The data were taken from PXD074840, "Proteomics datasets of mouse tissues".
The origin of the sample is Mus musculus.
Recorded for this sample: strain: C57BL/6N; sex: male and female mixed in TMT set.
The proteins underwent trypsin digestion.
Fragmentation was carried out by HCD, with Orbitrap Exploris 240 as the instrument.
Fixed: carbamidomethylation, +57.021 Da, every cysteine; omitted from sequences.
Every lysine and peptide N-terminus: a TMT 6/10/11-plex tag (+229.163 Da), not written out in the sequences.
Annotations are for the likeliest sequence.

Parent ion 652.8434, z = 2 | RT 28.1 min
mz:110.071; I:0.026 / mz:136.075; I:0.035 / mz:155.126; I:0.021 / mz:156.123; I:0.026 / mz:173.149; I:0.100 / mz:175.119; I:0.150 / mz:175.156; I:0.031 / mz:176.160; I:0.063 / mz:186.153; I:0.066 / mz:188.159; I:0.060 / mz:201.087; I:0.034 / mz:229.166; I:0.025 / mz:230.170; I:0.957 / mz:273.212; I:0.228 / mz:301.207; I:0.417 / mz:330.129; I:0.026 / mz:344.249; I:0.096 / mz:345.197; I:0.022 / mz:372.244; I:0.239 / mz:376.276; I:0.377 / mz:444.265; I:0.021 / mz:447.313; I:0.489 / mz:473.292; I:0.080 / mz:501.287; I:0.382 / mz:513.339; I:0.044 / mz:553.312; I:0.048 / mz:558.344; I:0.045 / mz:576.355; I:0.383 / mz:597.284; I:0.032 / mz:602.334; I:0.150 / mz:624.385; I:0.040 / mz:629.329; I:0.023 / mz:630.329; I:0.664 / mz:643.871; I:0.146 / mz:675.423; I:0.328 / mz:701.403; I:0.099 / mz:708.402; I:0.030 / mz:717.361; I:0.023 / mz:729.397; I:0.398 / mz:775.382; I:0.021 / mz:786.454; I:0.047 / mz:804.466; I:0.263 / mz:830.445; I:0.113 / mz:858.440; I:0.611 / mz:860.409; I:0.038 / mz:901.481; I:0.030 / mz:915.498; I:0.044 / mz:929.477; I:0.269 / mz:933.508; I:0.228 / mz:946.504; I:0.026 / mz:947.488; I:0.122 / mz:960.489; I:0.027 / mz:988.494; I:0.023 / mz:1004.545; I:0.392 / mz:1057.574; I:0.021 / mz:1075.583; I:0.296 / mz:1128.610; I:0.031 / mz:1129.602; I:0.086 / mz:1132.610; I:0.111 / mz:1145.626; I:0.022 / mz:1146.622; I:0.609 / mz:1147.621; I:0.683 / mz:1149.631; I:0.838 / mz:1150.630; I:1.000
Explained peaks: 110.071 is imm(H) | 136.075 is imm(Y) | 175.119 is y1 | 230.170 is cleaved tag | 345.197 is b1 | 597.284 is b3 | 708.402 is y6 | 960.489 is y8
Best match: DHDASVYLR
Reliability: 0.90
Next best: none
Modifications: only the fixed ones
Precursor mass error: -0.1 ppm
Explained intensity: 10%
Bonds covered: 3 of 8
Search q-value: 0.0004
Protein: Sarcosine dehydrogenase, mitochondrial (Sardh, Q99LB7)
Species: Mus musculus
Precursor neutral mass: 1303.672 Da
Residues whose order the peaks leave open: H2-D3, A4-L8